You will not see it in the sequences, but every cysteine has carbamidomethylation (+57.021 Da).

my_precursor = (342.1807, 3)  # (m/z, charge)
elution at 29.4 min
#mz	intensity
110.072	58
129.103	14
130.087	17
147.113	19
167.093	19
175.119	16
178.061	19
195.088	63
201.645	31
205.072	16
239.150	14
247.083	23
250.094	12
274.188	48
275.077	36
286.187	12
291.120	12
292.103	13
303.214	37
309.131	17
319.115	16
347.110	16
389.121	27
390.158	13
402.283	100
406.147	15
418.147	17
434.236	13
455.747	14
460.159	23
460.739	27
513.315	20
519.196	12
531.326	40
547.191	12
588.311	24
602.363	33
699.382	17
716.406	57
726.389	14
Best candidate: NGHNAEVRK (confidence 0.99)
Modified residues: none
Precursor error: -0.7 ppm
Backbone bonds with an ion: 7 of 8
Source protein: Heterogeneous nuclear ribonucleoproteins A2/B1 (HNRNPA2B1, P22626)
Protein positions: 178-186
Neutral mass: 1023.520 Da
Order taken from the database: G2-H3
Explained peaks:
147.11: y1+
303.21: y2+
402.28: y3+
201.65: y3++
531.33: y4+
602.36: y5+
716.41: y6+
455.75: y8++
309.13: b3+
129.10: y1-H2O+
130.09: y1-NH3+
286.19: y2-NH3+
513.32: y4-H2O+
699.38: y6-NH3+
291.12: b3-H2O+
292.10: b3-NH3+
406.15: b4-NH3+
167.09: int GH-CO
195.09: int GH
110.07: imm(H)

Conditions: The specimen is from Homo sapiens. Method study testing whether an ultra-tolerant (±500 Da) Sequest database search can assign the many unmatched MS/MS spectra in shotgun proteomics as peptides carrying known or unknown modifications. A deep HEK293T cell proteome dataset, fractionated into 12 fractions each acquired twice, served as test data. Sample conditions: strain: HEK293T; material: cells; method: Q Exactive, data-dependent MS/MS. Fragmentation mode: HCD.